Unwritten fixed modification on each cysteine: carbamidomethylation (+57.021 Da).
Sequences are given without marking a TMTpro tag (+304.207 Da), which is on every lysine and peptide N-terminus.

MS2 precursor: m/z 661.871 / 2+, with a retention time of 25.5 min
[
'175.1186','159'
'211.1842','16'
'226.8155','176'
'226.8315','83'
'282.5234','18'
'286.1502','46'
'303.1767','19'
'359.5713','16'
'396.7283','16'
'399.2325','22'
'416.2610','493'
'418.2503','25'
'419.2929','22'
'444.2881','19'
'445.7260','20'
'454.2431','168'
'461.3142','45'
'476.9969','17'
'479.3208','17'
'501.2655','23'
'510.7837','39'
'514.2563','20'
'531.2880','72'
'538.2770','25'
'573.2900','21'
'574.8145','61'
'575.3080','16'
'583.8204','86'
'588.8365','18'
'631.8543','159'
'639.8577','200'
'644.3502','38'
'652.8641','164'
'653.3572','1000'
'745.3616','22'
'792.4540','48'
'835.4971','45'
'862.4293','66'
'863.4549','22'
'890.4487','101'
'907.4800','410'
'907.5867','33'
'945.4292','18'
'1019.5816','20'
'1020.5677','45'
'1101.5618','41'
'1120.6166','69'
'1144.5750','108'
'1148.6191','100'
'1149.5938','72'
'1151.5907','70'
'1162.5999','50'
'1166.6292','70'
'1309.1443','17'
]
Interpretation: RTTEDIQR
How sure: 98%
Could also be: none found
PTMs: only the fixed ones; Calculated monoisotopic mass: 1321.7275 Da; Share of listed intensity explained: 65%; Cleavages seen: 5 of 7; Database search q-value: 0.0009; Measured neutral mass: 1321.727 Da; Order not fixed by the main ion series: T2-E4
Peak identities: 175.1186 y1 | 286.1502 y2-NH3 | 303.1767 y2 | 396.7283 b4^2 | 399.2325 y3-NH3 | 416.2610 y3 | 445.7260 b5-NH3^2 | 454.2431 b5^2 | 461.3142 b1 | 510.7837 b6^2 | 514.2563 y4-NH3 | 531.2880 y4 | 574.8145 b7^2 | 652.8641 parent-H2O^2 | 653.3572 parent-NH3^2 | 792.4540 b4 | 862.4293 y7 | 890.4487 b5-NH3 | 907.4800 b5 | 1020.5677 b6 | 1148.6191 b7

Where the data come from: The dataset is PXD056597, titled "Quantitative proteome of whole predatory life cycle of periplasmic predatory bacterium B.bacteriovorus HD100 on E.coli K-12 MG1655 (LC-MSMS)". Sample organism: Bdellovibrio bacteriovorus HD100. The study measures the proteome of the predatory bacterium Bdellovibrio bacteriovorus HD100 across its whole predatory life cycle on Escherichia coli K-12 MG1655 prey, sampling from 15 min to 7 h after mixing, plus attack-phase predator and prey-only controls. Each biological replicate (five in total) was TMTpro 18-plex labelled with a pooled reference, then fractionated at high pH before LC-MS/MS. Sample conditions: strain: HD100 and K-12 MG1655; material: cell pellet; genotype: wild type; medium: Ca/HEPES buffer. Digestion: trypsin. Recorded on Orbitrap Fusion Lumos.